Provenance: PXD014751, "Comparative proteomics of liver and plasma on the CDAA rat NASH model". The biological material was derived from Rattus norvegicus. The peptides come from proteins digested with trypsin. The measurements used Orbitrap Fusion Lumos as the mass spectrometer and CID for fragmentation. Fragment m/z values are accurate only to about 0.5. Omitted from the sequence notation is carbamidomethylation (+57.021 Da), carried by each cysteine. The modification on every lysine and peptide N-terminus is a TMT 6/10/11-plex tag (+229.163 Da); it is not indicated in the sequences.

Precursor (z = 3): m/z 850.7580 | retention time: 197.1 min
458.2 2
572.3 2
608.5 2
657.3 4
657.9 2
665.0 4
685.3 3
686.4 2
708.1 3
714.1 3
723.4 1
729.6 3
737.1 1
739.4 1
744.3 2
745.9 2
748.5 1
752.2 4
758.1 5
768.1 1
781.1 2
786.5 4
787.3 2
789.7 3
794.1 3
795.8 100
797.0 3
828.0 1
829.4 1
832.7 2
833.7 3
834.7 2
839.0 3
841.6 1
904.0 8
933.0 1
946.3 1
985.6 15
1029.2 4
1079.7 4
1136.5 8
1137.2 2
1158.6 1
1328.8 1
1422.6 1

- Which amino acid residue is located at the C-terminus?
  F (phenylalanine).

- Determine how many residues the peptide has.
  The peptide has 18 residues.

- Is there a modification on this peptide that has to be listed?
  None to report.

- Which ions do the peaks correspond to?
  b12++ 904.0; b13++ +Y 985.6; b14++ +S 1029.2; b15++ +T 1079.7; b16++ +N 1136.5; b17+++ +I 795.8

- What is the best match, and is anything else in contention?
  1. DGEEPAKEYTDIYSTNIF	high